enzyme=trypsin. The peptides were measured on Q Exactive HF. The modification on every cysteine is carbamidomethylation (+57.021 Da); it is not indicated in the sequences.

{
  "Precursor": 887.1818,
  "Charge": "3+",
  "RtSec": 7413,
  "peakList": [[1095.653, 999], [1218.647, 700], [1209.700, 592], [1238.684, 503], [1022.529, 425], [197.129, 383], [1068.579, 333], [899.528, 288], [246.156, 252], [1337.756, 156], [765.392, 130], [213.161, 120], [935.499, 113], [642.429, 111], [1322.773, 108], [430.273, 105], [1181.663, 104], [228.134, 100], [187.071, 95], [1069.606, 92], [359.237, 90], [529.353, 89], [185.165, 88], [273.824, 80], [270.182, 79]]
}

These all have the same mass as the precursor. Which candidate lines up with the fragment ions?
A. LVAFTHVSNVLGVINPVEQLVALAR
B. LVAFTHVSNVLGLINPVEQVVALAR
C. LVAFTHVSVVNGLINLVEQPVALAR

A, peptide LVAFTHVSNVLGVINPVEQLVALAR. Matched b and y ions: 14 for A, 8 for B and 9 for C.

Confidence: 99%
Ion assignments: {"a2": 185.165, "int. PV": 197.129, "b2": 213.161, "int. IN": 228.134, "y2": 246.156, "int. VLG": 270.182, "y3": 359.237, "y4": 430.273, "y5": 529.353, "y6": 642.429, "y8": 899.528, "b10": 1068.579, "y10": 1095.653, "b11": 1181.663, "y11": 1209.700, "b12": 1238.684, "y12": 1322.773, "b13": 1337.756}